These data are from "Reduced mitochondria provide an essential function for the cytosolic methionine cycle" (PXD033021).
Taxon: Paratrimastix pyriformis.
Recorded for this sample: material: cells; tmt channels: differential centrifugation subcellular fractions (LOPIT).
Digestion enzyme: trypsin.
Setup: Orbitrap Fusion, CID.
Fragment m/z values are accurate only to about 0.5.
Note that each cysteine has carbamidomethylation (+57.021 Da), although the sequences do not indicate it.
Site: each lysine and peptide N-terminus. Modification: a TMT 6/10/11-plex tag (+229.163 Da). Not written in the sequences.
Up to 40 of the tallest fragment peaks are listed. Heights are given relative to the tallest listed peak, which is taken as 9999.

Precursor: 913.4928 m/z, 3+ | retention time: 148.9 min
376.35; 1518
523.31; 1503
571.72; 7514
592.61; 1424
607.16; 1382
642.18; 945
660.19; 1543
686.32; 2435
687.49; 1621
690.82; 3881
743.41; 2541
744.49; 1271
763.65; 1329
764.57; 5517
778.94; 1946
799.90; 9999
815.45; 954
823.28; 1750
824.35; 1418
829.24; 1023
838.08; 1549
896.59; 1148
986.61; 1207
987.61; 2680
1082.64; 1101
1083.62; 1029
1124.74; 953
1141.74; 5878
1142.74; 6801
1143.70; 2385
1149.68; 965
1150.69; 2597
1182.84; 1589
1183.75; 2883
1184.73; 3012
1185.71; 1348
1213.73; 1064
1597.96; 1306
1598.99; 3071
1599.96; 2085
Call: GWAQAPLETPVFAPGATEYFK [99%]
PTMs: only the fixed ones
Precursor error: +1.6 ppm
Bond coverage: 11 of 20
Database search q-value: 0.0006
Source protein: Pyruvate:ferredoxin oxidoreductase (PAPYR_12211, A0ABQ8U3W5)
Protein positions: 1336-1356
Species: Paratrimastix pyriformis
Neutral mass: 2737.457 Da
Order taken from the database: G1-A5, P6-E8, P10-V11, P14-G15, A16-T17
Interpreted peaks: 376.35 (y1+), 523.31 (y2+), 571.72 (y8++), 592.61 (b9++), 607.16 (y9++), 686.32 (y3+), 690.82 (b11++), 743.41 (b5+), 744.49 (b5+ isotope), 799.90 (b13++), 815.45 (y4+), 829.24 (y13++), 987.61 (y6+), 1082.64 (b8+), 1124.74 (y8-NH3+ or y19-H2O++), 1141.74 (y8+), 1183.75 (b9+), 1597.96 (b13+)